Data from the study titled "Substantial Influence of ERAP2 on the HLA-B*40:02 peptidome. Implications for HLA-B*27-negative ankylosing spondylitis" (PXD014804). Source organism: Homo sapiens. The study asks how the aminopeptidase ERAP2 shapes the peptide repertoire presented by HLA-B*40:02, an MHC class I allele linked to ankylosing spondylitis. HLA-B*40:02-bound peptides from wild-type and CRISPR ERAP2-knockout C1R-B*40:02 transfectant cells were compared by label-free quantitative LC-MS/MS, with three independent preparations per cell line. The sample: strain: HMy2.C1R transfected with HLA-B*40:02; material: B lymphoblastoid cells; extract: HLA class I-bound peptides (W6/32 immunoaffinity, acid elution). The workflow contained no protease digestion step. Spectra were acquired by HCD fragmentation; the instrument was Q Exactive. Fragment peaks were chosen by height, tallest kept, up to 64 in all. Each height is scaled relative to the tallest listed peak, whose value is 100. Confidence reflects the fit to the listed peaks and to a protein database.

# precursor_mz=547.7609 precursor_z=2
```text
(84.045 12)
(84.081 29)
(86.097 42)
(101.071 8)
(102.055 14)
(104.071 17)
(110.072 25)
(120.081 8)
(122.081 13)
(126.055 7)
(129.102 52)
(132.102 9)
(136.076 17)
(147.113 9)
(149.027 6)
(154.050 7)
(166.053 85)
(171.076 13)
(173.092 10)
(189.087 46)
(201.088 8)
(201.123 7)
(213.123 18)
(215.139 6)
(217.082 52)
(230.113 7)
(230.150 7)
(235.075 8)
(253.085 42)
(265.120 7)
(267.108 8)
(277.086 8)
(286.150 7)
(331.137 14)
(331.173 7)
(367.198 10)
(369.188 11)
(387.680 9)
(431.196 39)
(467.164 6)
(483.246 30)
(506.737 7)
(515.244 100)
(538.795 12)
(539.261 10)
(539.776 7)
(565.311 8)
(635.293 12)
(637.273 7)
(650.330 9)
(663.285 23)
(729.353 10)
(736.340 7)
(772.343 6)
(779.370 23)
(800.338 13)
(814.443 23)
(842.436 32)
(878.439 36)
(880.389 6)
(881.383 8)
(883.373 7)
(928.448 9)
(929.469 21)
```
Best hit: SEVERQLSM(+15.99)
Estimated confidence: 99%
Mods: oxidation on M9; Theoretical neutral mass: 1093.5074 Da; Precursor error: -0.1 ppm; Explained intensity: 41%; Protein match: BICD family-like cargo adapter 1 (BICDL1, Q6ZP65); Observed mass: 1093.507 Da
Fragment matches:
```text
(84.045 12) E-H2O immonium
(84.081 29) n/a
(86.097 42) L/I immonium
(101.071 8) Q immonium
(102.055 14) E immonium
(104.071 17) n/a
(110.072 25) n/a
(120.081 8) n/a
(122.081 13) n/a
(126.055 7) n/a
(129.102 52) n/a
(132.102 9) n/a
(136.076 17) n/a
(147.113 9) n/a
(149.027 6) n/a
(154.050 7) n/a
(166.053 85) y1
(171.076 13) n/a
(173.092 10) n/a
(189.087 46) a2
(201.088 8) n/a
(201.123 7) n/a
(213.123 18) n/a
(215.139 6) n/a
(217.082 52) b2
(230.113 7) n/a
(230.150 7) n/a
(235.075 8) y2-H2O
(253.085 42) y2
(265.120 7) n/a
(267.108 8) n/a
(277.086 8) n/a
(286.150 7) n/a
(331.137 14) n/a
(331.173 7) n/a
(367.198 10) n/a
(369.188 11) n/a
(387.680 9) n/a
(431.196 39) n/a
(467.164 6) n/a
(483.246 30) n/a
(506.737 7) n/a
(515.244 100) n/a
(538.795 12) n/a
(539.261 10) n/a
(539.776 7) n/a
(565.311 8) n/a
(635.293 12) n/a
(637.273 7) n/a
(650.330 9) y5
(663.285 23) n/a
(729.353 10) b6
(736.340 7) n/a
(772.343 6) n/a
(779.370 23) y6
(800.338 13) n/a
(814.443 23) a7
(842.436 32) b7
(878.439 36) y7
(880.389 6) n/a
(881.383 8) n/a
(883.373 7) n/a
(928.448 9) n/a
(929.469 21) b8
```